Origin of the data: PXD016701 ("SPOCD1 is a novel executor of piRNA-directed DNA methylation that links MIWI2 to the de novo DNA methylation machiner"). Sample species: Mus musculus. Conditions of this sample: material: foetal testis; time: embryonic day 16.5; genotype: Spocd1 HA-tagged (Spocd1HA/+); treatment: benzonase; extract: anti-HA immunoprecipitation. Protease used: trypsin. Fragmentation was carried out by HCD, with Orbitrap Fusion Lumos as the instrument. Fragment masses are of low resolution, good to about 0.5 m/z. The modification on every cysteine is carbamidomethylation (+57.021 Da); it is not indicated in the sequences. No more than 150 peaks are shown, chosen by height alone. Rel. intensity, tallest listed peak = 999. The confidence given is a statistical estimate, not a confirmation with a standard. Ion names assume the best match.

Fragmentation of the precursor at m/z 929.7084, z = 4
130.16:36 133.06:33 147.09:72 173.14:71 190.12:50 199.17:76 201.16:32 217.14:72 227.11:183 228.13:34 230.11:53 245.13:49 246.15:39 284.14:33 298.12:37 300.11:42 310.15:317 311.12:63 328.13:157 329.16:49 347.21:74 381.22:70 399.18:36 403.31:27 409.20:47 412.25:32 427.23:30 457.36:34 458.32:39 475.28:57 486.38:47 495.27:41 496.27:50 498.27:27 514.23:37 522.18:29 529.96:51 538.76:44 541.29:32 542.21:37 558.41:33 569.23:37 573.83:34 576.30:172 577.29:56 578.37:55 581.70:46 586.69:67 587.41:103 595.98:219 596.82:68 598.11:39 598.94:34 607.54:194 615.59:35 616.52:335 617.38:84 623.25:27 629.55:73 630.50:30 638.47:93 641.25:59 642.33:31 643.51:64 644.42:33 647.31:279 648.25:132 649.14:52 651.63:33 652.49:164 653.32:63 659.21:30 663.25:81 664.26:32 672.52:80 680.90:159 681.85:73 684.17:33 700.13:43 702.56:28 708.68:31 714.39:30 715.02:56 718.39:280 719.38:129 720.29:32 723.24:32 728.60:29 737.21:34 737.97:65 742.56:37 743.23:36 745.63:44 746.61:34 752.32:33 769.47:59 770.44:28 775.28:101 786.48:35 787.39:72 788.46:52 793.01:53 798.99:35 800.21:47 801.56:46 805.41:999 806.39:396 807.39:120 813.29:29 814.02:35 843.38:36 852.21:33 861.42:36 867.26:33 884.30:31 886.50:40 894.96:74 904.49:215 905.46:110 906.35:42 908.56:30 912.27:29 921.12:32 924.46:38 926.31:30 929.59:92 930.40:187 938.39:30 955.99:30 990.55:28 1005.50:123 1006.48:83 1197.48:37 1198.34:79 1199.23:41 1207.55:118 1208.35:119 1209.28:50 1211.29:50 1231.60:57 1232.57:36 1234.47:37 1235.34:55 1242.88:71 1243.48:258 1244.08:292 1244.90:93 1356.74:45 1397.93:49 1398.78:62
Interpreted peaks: {"147.09": "y1 +K", "347.21": "y3 +TV", "475.28": "y4 +Q", "576.30": "y5 +T", "647.31": "y6 +A", "718.39": "y7 +A", "805.41": "y8 +S", "904.49": "y9 +V", "1005.50": "y10 +T", "1231.60": "y12 +PE", "616.52": "y12^2", "245.13": "b2 +ML", "663.25": "b5 +M[Oxidation]DR", "861.42": "b7 +PT", "595.98": "b10^2 +QSN", "652.49": "b11^2 +I", "680.90": "b12^2 +G", "1243.48": "b22^2", "787.39": "y8-H2O", "886.50": "y9-H2O", "227.11": "b2-H2O", "217.14": "a2", "1207.55": "b21^2 or y23^2", "577.29": "y5+i", "648.25": "y6+i", "664.26": "b5+i", "719.38": "y7+i", "806.39": "y8+i", "905.46": "y9+i", "1006.48": "y10+i", "1232.57": "y12+i"}
Rank 1: MLM[Oxidation]DRPTQSNIGIQTVDHSLCAPETVSAATQTVK - highly likely or M[Oxidation]LMDRPTQSNIGIQTVDHSLCAPETVSAATQTVK - less likely
The fragments leave the site open.
PTMs: oxidation on M3
Chemical formula: C154H259N45O55S3
Calculated mass: 3714.8015 Da
Precursor mass error: +0.8 ppm
Intensity explained: 44%
Measured neutral mass: 3714.804 Da
Order not fixed by the main ion series: M1-L2, M3-R5, P6-T7, Q8-N10, I13-A22, P23-E24, T32-V33